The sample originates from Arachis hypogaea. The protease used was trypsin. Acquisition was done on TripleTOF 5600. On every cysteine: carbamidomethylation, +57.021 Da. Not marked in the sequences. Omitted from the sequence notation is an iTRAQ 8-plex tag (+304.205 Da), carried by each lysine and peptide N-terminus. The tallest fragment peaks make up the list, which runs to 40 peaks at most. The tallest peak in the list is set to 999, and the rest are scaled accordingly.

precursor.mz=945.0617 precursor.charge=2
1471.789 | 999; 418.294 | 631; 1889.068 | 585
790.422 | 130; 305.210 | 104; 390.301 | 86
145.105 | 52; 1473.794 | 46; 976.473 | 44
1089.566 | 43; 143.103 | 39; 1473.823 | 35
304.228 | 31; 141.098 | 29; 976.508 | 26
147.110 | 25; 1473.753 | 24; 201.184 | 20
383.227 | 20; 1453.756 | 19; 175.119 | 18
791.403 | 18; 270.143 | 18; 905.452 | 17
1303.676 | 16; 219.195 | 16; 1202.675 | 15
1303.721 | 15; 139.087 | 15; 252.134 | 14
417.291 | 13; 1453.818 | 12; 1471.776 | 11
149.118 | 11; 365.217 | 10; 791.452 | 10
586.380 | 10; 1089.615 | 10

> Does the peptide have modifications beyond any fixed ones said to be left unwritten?
No reportable modification.

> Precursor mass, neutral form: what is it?
1888.109 Da, i.e. (m/z − 1.00728) × 2.

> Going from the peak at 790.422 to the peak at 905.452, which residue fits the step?
Difference 115.030, in line with aspartate (D) (residue mass 115.027).

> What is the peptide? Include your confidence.
IPATLIADSAAAALMR 0.99

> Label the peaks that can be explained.
175.119: y1, 252.134: internal PAT-18, 270.143: internal PAT, 305.210: cleaved tag, 383.227: internal PATL, 390.301: a1, 418.294: b1, 586.380: b3, 790.422: y8, 905.452: y9, 976.473: y10, 1089.566: y11, 1202.675: y12, 1303.721: y13, 1453.756: y15-18, 1471.789: y15, 1889.068: parent

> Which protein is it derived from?
Methylthioribose-1-phosphate isomerase (Ahy_A08g040718, A0A445C039), residues 257 to 272; the same sequence is also encoded elsewhere (other genes: 1).

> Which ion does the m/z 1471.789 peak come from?
m/z 1471.789 is y15: the last 15 residues (PATLIADSAAAALMR), charge 1+.